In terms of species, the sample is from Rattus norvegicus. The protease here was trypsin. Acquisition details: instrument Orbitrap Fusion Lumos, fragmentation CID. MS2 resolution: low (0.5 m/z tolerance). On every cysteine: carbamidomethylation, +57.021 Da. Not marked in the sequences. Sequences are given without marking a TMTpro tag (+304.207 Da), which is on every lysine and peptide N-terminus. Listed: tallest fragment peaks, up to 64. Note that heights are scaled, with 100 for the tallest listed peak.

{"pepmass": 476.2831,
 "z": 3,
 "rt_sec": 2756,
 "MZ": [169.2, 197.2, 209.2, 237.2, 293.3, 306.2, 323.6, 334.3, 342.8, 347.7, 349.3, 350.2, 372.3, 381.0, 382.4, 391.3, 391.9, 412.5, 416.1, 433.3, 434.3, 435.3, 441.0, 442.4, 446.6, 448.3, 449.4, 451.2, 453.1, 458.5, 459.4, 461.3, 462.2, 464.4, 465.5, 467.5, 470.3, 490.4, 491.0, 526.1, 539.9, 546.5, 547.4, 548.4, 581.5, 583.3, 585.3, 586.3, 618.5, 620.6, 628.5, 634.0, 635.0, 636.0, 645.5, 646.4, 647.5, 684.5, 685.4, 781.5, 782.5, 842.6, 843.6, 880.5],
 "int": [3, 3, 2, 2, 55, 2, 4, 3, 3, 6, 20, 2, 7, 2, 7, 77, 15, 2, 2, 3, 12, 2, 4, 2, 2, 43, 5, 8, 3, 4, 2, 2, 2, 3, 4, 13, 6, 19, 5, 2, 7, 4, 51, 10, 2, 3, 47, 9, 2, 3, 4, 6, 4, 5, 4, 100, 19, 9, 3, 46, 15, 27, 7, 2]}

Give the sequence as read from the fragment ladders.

With m/z 476.2831 and charge 3+, the precursor has a neutral mass of 1425.827 Da.

y ladder, read from the C-terminal end, beginning with water plus a proton (19.018):
y? 349.3: +330.3 = an open gap
y? 448.3: +99.0 = V
y? 585.3: +137.0 = H
y? 684.5: +99.2 = V
y? 781.5: +97.0 = P
y? 880.5: +99.0 = V
Interval from the last y ion to the full peptide (MH+): 546.3 = a gap that fits E + L/I, or N + Q, after taking off the terminal +304.21 (order open)

The b series goes from the N-terminus, and its starting value is a proton (1.007):
b1 434.3: +433.3 = E with the terminal +304.21
b2 547.4: +113.1 = L/I
b3 646.4: +99.0 = V
b5 842.6: +196.2 = a gap that fits P + V (order open)

Together the steps give ELVPVHV[330.3 Da], with each open stretch written as its mass. Mass does not tell L from I, so L stands for either.

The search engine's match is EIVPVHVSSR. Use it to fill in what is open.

SSR accounts for the 330.3 gap (calc. 330.165).
The whole peptide comes to 1425.826 Da, against 1425.827 measured.

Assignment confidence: 99%
Labelled peaks: 293.3 = y5²⁺; 342.8 = y6²⁺; 349.3 = y3; 350.2 = y3 M+1; 391.3 = y7²⁺; 434.3 = b1; 435.3 = b1 M+1; 441.0 = y8²⁺; 448.3 = y4; 449.4 = y4 M+1; 490.4 = b6²⁺; 539.9 = b7²⁺; 547.4 = b2; 548.4 = b2 M+1; 583.3 = b8²⁺; 585.3 = y5; 586.3 = y5 M+1; 628.5 = b3-H2O; 646.4 = b3; 647.5 = b3 M+1; 684.5 = y6; 685.4 = y6 M+1; 781.5 = y7; 782.5 = y7 M+1; 842.6 = b5; 843.6 = b5 M+1; 880.5 = y8